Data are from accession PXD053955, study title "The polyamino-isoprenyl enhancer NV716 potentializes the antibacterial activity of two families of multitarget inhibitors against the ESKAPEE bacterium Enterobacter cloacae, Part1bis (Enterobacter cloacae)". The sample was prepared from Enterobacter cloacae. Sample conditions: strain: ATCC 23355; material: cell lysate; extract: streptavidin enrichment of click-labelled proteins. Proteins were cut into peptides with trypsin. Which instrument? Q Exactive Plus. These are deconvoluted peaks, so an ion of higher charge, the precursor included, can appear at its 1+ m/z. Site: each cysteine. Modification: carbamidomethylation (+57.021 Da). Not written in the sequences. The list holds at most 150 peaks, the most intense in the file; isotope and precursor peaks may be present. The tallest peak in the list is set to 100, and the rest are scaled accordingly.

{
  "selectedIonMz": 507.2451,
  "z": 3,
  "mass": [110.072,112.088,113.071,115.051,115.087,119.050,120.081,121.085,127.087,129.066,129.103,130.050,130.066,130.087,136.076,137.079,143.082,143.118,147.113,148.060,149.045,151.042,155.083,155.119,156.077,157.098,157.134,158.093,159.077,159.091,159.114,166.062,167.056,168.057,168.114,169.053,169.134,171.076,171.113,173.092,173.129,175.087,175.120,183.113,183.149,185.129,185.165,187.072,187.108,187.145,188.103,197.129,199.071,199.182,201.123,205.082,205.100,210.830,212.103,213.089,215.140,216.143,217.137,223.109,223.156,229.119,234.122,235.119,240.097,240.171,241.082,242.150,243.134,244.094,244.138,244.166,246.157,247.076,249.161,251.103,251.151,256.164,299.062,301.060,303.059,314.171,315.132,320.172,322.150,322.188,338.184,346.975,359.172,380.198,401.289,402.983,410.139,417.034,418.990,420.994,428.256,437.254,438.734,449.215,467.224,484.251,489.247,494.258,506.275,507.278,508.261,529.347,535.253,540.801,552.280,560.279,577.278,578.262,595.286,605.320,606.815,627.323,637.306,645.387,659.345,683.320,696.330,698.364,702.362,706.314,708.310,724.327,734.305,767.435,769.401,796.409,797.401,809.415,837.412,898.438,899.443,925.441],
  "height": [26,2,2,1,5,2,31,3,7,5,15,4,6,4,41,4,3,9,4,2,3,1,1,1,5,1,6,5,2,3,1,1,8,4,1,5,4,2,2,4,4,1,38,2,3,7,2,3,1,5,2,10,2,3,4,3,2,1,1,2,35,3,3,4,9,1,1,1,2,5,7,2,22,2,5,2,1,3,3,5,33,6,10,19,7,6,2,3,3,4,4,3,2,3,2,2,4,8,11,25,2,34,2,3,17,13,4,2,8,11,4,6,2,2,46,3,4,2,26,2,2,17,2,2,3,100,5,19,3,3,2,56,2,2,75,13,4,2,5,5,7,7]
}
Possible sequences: {"HLSEQEIMDYVR": "firm"}
Mods: none; Monoisotopic mass: 1518.7137 Da; Mass error: -0.1 ppm; Matched intensity: 50%; Bonds covered: 9 of 11; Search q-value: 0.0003; Residues the ladder does not order: H1-L2, Y10-V11
Ions assigned:
- 175.120: y(1)
- 437.254: y(3)
- 552.280: y(4)
- 683.320: y(5)
- 796.409: y(6)
- 925.441: y(7)
- 251.151: b(2)
- 338.184: b(3)
- 467.224: b(4)
- 595.286: b(5)
- 724.327: b(6)
- 837.412: b(7)
- 158.093: y(1)-NH3
- 535.253: y(4)-NH3
- 320.172: b(3)-H2O
- 449.215: b(4)-H2O
- 577.278: b(5)-H2O
- 578.262: b(5)-NH3
- 706.314: b(6)-H2O
- 223.156: a(2)
- 696.330: a(6)
- 809.415: a(7)
- 173.129: LS-CO internal
- 183.113: LS-H2O internal
- 201.123: LS internal
- 215.140: EI-CO internal
- 243.134: EI internal
- 247.076: MD internal
- 410.139: MDY internal
- 110.072: imm H
- 112.088: imm R-NH3
- 136.076: imm Y
- 137.079: imm Y iso1
- 216.143: EI-CO internal iso1
- 244.138: EI internal iso1